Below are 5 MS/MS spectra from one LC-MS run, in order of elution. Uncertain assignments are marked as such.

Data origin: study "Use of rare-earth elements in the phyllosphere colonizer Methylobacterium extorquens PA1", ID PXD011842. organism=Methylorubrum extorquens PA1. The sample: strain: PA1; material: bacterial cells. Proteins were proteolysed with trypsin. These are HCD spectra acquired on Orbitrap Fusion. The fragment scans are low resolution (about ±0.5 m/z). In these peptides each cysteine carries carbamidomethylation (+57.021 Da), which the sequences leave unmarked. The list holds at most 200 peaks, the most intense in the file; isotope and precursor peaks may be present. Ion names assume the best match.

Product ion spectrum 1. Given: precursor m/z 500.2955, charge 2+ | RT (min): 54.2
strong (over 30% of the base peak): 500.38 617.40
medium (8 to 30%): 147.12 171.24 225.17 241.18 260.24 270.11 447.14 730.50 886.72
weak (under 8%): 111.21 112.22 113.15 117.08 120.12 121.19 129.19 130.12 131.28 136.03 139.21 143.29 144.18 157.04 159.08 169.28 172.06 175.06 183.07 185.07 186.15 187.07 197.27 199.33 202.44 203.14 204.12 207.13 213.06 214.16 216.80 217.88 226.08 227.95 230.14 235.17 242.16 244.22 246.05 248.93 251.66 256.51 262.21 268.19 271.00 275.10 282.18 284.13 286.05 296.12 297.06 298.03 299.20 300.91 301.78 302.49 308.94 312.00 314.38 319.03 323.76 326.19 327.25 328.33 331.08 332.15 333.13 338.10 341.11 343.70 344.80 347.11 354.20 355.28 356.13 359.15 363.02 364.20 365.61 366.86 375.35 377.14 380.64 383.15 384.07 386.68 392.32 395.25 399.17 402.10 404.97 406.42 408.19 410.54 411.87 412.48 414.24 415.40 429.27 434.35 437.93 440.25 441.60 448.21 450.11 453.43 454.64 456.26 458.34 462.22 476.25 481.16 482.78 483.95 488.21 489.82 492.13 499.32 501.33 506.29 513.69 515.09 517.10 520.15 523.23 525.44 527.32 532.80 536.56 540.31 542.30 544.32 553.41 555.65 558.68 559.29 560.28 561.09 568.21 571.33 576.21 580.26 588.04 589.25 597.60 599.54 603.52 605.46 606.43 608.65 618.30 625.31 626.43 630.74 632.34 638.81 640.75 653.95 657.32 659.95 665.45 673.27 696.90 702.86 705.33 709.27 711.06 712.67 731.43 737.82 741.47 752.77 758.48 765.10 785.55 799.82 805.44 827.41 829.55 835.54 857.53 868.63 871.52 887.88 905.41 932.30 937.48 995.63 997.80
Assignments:
y1-18 129.19
y1 147.12
b2 171.24
y2 204.12
b3 270.11
y3 275.10
y4 332.15
a4 355.28
b5 440.25
y5 447.14
y5+i 448.21
y6 560.28
y6+i 561.09
y7 617.40
y7+i 618.30
y8 730.50
y8+i 731.43
y9 829.55
y10 886.72
y10+i 887.88
Proposed sequence: IGVLGIN[Deamidated]GAGK - 99%
PTMs: deamidation on N7
Error: +0.4 ppm
Protein: Energy-dependent translational throttle protein EttA (ettA, A0A1S1P0Y7)
Observed mass: 998.576 Da

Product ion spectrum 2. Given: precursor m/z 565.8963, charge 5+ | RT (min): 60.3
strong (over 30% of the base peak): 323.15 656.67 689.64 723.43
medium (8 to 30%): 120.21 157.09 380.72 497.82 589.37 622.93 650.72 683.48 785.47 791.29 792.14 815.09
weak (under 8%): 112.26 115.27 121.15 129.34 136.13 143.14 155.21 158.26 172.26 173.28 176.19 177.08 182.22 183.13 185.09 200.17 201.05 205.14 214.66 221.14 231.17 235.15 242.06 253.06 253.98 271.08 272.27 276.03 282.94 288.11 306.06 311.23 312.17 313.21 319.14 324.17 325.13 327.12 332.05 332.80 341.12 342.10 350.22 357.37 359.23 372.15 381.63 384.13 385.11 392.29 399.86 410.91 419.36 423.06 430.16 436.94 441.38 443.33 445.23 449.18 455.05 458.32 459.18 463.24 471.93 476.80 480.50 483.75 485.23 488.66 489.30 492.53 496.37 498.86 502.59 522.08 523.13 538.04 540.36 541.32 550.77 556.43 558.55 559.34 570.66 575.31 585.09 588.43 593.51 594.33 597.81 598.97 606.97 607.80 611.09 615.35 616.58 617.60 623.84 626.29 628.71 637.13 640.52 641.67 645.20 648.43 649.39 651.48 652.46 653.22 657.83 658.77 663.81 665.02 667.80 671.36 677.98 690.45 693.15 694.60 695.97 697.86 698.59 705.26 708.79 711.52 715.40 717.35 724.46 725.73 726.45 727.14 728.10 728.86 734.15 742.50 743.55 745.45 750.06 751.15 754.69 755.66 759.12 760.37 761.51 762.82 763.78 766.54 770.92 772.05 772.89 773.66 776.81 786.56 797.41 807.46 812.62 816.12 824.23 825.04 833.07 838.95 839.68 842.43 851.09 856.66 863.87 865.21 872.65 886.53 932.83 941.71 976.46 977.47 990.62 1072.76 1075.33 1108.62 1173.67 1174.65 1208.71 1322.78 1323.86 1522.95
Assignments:
immonium F 120.21
a2 or y1-18 157.09
b2 185.09
b3 313.21
y5(2+) 323.15
y6(2+) or b8(2+) 380.72
b4 384.13
y8(2+) 497.82
y16(3+) 622.93
y5 645.20
y17(3+) 656.67
y18-18(3+) or b20-18(3+) 683.48
y18(3+) or b20(3+) 689.64
y19(3+) 723.43
y21-18(3+) or y21-17(3+) 785.47
y21(3+) 791.29
y22(3+) 815.09
b9-17 842.43
Proposed sequence: ALQAAGFTVTSIRDVTSIPHN[Deamidated]GCRPR - 95%
PTMs: deamidation on N21
Error: +1.7 ppm
Protein: Small ribosomal subunit protein uS11 (rpsK, A9W4R7)
Observed mass: 2824.445 Da

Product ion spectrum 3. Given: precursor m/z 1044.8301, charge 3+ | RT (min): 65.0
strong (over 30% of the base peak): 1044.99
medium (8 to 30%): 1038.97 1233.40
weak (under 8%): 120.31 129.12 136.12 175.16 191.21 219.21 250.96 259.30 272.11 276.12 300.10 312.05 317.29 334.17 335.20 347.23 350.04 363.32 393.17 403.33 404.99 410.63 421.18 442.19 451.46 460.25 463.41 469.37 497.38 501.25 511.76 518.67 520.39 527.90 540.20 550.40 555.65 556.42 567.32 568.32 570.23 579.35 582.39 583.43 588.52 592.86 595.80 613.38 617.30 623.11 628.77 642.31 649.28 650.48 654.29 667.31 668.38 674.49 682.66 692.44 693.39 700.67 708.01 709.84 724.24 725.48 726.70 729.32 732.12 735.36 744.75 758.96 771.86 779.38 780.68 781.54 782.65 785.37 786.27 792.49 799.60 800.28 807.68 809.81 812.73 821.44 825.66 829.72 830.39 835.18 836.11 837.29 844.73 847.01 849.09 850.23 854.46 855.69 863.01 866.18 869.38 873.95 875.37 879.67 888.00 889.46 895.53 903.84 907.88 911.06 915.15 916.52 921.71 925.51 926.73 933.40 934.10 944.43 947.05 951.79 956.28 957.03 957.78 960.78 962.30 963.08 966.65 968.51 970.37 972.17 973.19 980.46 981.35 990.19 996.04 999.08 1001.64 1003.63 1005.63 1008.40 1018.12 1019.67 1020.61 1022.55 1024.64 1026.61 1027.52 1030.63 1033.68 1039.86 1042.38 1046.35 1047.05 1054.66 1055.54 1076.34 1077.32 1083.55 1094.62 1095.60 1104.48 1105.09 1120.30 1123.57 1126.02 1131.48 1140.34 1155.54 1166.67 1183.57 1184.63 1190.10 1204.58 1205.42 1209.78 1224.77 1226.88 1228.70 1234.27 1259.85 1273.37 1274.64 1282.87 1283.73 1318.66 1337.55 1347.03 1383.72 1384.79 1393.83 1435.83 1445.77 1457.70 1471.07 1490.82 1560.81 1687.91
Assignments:
immonium Y 136.12
y1 175.16
b2 219.21
y2 276.12
b3 334.17
y3 347.23
y4 460.25
y8(2+) 463.41
y9(2+) 527.90
b5 568.32
y5 588.52
b6-18 649.28
b6 667.31
y12(2+) 692.44
y6 725.48
y7 854.46
y8 925.51
y18(2+) 1019.67
y9 1054.66
y9+i 1055.54
b10 1094.62
b10+i 1095.60
b20(2+) 1104.48
y20(2+) 1140.34
y10 1183.57
y10+i 1184.63
y22(2+) 1233.40
y23(2+) 1282.87
y12 1383.72
y12+i 1384.79
b13 1445.77
b14 1560.81
Proposed sequence: FADYAVGEKIDHVDGMTVEEAEHQIATR as its M+1 isotope - 25%
Observed mass: 3131.468 Da (M+1 peak)

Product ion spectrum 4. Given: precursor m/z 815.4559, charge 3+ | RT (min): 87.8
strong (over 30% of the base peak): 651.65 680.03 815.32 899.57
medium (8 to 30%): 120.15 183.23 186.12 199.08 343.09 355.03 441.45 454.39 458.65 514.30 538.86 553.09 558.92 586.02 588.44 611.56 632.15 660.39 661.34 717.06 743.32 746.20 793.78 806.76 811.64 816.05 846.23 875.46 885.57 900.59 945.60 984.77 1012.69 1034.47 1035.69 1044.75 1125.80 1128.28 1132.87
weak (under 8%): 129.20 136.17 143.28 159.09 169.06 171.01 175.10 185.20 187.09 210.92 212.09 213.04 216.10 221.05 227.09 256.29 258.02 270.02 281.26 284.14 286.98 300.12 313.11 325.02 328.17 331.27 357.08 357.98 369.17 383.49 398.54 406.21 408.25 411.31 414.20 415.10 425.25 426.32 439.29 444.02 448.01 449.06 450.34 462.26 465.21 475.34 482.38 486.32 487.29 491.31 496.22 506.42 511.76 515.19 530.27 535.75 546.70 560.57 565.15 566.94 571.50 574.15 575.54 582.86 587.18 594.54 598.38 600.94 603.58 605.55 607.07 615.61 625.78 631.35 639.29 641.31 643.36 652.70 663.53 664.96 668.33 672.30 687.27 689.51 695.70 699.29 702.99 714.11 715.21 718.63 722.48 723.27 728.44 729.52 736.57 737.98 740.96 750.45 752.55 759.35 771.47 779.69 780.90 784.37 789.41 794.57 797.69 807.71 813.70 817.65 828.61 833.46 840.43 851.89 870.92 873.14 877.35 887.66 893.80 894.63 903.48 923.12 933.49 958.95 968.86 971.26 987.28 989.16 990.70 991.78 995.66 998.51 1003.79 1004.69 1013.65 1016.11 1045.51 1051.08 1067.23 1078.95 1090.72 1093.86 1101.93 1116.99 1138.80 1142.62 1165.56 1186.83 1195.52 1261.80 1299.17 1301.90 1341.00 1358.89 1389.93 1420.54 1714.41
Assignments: -
Proposed sequence: no confident match
Observed mass: 2443.346 Da

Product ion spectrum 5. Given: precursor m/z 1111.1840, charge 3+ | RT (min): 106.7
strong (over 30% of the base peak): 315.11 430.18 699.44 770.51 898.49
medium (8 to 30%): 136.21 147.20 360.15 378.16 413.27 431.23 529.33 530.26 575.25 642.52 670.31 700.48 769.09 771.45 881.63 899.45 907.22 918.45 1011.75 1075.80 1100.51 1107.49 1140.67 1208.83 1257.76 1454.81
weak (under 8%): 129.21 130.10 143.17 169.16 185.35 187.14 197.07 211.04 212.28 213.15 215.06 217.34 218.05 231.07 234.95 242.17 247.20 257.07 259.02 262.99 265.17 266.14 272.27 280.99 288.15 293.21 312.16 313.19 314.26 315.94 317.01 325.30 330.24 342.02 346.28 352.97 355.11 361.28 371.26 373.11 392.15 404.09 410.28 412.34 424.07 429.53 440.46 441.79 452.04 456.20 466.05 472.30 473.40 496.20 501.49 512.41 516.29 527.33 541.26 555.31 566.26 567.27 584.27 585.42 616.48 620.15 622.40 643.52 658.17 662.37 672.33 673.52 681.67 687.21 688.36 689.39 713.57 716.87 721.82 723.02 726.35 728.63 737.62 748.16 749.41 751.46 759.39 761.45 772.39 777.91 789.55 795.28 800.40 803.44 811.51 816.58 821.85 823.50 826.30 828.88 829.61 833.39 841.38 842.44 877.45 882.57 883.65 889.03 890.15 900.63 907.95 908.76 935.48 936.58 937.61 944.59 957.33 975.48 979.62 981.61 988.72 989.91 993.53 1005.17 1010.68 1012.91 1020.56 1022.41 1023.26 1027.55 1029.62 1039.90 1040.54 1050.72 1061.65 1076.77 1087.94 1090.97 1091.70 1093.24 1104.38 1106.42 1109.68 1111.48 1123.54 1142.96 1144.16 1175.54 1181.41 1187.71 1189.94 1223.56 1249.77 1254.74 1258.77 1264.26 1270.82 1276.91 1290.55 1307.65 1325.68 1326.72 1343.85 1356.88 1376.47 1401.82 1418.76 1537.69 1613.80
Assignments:
immonium Y 136.21
y1 147.20
y3 315.11
b3 330.24
y4-17 413.27
y4 430.18
y5 529.33
y5+i 530.26
y6 642.52
y6+i 643.52
b7-18 670.31
b7 688.36
b7+i 689.39
y7 699.44
y7+i 700.48
b15-18(2+) 769.09
y8 770.51
y8+i 771.45
y9-17 881.63
y9-17+i 882.57
y9 898.49
y9+i 899.45
b17(2+) 907.22
b9-18 918.45
y10 1011.75
y10+i 1012.91
b11 1140.67
b22-18(2+) 1208.83
y12 1257.76
y12+i 1258.77
b13 1325.68
b13+i 1326.72
Proposed sequence: ITDN[Deamidated]GGETFGFNAQTEEYVDMIQAGIVDPAK - 90%
PTMs: deamidation on N4
Error: +1.9 ppm
Observed mass: 3330.530 Da